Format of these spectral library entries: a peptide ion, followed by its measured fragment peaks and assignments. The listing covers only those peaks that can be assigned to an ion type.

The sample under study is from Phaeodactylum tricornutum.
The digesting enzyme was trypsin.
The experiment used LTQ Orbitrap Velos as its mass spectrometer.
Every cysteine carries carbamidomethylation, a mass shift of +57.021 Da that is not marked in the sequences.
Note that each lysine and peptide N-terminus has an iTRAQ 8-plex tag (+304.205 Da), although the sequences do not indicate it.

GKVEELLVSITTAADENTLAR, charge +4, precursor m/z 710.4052
BEGIN PEAKS
574.3290 13.8 "y5"
576.3420 24.7 "b5++"
632.8860 76.4 "b6++"
689.4280 97.4 "b7++"
703.3740 22.3 "y6"
738.9610 70.5 "b8++"
773.4720 100.0 "b9-H2O++"
782.4780 74.3 "b9++"
818.3990 58.6 "y7"
830.0160 33.6 "b10-H2O++"
880.5390 17.8 "b11-H2O++"
889.4360 85.8 "y8"
960.4740 49.2 "y9"
1061.5220 34.4 "y10"
1162.5660 33.7 "y11"
END PEAKS
How sure: very high

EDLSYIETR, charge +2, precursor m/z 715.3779
BEGIN PEAKS
112.0870 17.9 "Imm-R-NH3"
136.0760 67.8 "Imm-Y"
158.0910 32.4 "y1-NH3"
175.1190 93.7 "y1"
259.1400 24.8 "y2-NH3"
276.1670 100.0 "y2"
405.2100 15.6 "y3"
434.2530 42.1 "b1"
549.2790 71.3 "b2"
662.3620 19.6 "b3"
731.3850 25.5 "b4-H2O"
749.3960 42.5 "b4"
768.3900 26.4 "y6"
881.4730 80.8 "y7"
912.4600 19.9 "b5"
996.5020 36.2 "y8"
END PEAKS
How sure: very high

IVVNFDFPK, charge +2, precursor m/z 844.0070
BEGIN PEAKS
214.1190 5.8 "internal VN"
262.1180 6.5 "internal NF"
305.2100 28.4 "tag ion"
377.1460 6.6 "internal NFD"
390.2980 17.1 "a1"
418.2940 100.0 "b1"
451.3160 21.6 "y1"
489.3660 7.8 "a2"
517.3620 49.4 "b2"
548.3680 54.9 "y2"
616.4300 16.7 "b3"
695.4360 15.2 "y3"
730.4740 14.3 "b4"
992.5700 17.2 "b6"
END PEAKS
How sure: very high

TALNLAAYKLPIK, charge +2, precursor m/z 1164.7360
BEGIN PEAKS
305.2090 39.5 "tag ion"
406.2570 52.2 "b1"
449.2990 14.7 "a2"
451.3140 61.7 "y1"
459.2830 20.2 "b2-H2O"
477.2940 69.6 "b2"
562.3850 15.8 "a3"
590.3770 41.3 "b3"
661.4520 100.0 "y3"
704.4200 90.5 "b4"
738.4410 12.5 "internal AAYK"
774.5370 22.5 "y4"
789.5080 19.4 "a5"
817.5040 59.1 "b5"
888.5410 55.7 "b6"
959.5790 53.8 "b7"
1094.6500 9.7 "a8"
1122.6420 31.4 "b8"
1554.9410 15.6 "b9"
END PEAKS
How sure: very high